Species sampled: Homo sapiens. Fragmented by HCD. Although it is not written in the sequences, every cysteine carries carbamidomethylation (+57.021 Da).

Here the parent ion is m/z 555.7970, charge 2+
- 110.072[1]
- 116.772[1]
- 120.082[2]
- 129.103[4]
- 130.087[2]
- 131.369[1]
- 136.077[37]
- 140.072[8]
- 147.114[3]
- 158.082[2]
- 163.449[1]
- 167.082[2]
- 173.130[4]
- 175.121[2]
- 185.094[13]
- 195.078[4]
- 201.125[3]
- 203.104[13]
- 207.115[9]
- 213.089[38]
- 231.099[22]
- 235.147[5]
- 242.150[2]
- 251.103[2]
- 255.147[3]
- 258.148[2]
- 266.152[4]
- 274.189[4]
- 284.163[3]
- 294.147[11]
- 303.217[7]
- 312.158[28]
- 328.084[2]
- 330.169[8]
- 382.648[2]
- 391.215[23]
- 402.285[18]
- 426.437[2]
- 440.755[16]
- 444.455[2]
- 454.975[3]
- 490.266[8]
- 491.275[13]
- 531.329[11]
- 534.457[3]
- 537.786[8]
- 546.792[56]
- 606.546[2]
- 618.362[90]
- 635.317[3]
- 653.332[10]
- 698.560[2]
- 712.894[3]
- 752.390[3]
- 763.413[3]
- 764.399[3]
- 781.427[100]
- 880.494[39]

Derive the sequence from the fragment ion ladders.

In neutral form, the 2+ precursor at m/z 555.7970 has a mass of 1109.579 Da.

The y series is read from the C-terminus and starts from water plus a proton (19.018):
y1 147.114: +128.096 = K
y2 303.217: +156.103 = R
y3 402.285: +99.068 = V
y4 531.329: +129.044 = E
y5 618.362: +87.033 = S
y6 781.427: +163.065 = Y
y7 880.494: +99.067 = V
Mass difference, last y ion to MH+: 230.09 = a gap that could be E + T, or M + V

In the b series, reading runs from the N-terminus and begins at a proton (1.007):
b2 231.099: +230.092 = a gap that could be E + T, or M + V
b3 330.169: +99.070 = V

These singly charged ions give only part of the sequence: [230.092 Da]VYSEVRK.

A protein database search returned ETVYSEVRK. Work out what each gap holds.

The gap of 230.092 is ET, calculated 230.090.
The whole peptide comes to 1109.572 Da, against 1109.579 measured.

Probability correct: 99%
Fragment assignments: 129.103 -> y1-H2O+, 130.087 -> y1-NH3+, 136.077 -> Y immonium, 147.114 -> y1+, 173.130 -> int. TV-CO, 201.125 -> int. TV, 203.104 -> a2+, 213.089 -> b2-H2O+, 231.099 -> b2+, 251.103 -> int. YS, 303.217 -> y2+, 312.158 -> b3-H2O+, 330.169 -> b3+, 391.215 -> y6++, 402.285 -> y3+, 440.755 -> y7++, 491.275 -> y8++, 531.329 -> y4+, 546.792 -> precursor-H2O++, 618.362 -> y5+, 763.413 -> y6-H2O+, 764.399 -> y6-NH3+, 781.427 -> y6+, 880.494 -> y7+